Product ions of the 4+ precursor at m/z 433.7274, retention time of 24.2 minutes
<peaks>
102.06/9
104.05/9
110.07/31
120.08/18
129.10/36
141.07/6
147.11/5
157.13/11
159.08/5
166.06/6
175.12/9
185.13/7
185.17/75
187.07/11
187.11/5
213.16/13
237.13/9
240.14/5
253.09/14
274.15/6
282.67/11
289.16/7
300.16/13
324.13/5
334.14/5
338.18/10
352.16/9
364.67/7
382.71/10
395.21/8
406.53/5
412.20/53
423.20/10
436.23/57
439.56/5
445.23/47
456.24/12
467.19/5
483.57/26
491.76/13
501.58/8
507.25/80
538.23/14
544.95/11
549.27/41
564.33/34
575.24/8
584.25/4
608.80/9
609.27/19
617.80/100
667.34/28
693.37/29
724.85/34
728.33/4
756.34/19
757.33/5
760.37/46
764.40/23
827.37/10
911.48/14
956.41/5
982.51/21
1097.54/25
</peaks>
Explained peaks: y1 175.12 | y2 289.16 | y3 436.23 | y4 564.33 | y4^2+ 282.67 | y5 693.37 | y6 764.40 | y6^2+ 382.71 | y7 911.48 | y7^2+ 456.24 | y8 982.51 | y8^2+ 491.76 | y9 1097.54 | y9^2+ 549.27 | y10^2+ 617.80 | y10^3+ 412.20 | y11^2+ 667.34 | y11^3+ 445.23 | y12^2+ 724.85 | y12^3+ 483.57 | y13^2+ 760.37 | y13^3+ 507.25 | y14^3+ 544.95 | b2 213.16 | y4-17^2+ 274.15 | y5-18^2+ 338.18 | y10-18^2+ 608.80 | a2 185.17 | IA-28 internal 157.13 | AD-28 internal 159.08 | IA internal 185.13 | AD internal 187.07 | VH internal 237.13 | HD internal 253.09 | IAD internal 300.16 | HDA internal 324.13 | DAF internal 334.14 | DVH internal 352.16 | ADVH internal 423.20 | DVHD internal 467.19 | immonium E 102.06 | immonium H 110.07 | immonium F 120.08
Sequence: VIADVHDAFAEKFNR
Confidence: 99%
Calculated mass: 1730.8740 Da
Bond coverage: 14 of 14
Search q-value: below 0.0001
Source protein: Pyruvate synthase subunit PorA (porA, Q6LX47)
Residues: 235-249
Species: Methanococcus maripaludis
Residues the ladder does not order: none

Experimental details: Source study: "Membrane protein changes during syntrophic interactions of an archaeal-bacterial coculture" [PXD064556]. Species listed for the study: Nitratidesulfovibrio vulgaris str. Hildenborough and Methanococcus maripaludis S2. Experimental condition: treatment: monoculture; material: whole cells; medium: CCMA medium, anaerobic, 37 °C; time: stationary phase. Peptides were generated by digestion with trypsin. The measurements used Orbitrap Exploris 480 as the mass spectrometer and HCD for fragmentation.